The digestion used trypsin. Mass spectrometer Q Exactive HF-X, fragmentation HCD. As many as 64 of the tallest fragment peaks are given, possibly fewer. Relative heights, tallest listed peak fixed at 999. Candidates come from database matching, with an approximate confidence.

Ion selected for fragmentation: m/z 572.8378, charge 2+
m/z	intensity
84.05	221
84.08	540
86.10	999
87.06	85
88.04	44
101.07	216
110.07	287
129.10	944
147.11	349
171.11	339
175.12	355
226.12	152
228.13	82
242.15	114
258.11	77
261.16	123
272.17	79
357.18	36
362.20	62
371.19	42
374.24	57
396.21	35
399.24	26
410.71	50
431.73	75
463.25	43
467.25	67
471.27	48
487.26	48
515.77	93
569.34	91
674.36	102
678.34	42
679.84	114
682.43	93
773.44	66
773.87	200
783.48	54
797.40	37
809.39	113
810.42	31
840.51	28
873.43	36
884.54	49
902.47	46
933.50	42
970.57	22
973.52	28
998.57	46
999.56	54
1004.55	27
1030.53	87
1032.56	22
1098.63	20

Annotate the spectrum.
| m/z | ion |
|---|---|
| 147.11 | y1 |
| 261.16 | y2 |
| 362.20 | y3 |
| 463.25 | y4 |
| 399.24 | b3 |
| 569.34 | b5 |
| 682.43 | b6 |
| 783.48 | b7 |
| 884.54 | b8 |
| 998.57 | b9 |
| 129.10 | y1-H2O |
| 970.57 | y9-H2O |
| 84.05 | imm E-H2O |
| 84.08 | imm K-NH3 |
| 86.10 | imm L/I |
| 87.06 | imm N |

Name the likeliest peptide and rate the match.
REIGILTTNK, probability 0.99

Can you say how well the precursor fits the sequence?
Compared with the calculated m/z (572.8379), the error amounts to -0.1 ppm.

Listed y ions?
y1, y2, y3 and y4.

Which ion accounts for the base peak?
The ion observed at m/z 86.10 is imm L/I. It represents the immonium ion of leucine or isoleucine.

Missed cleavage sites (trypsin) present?
1, on the C-terminal side of R1.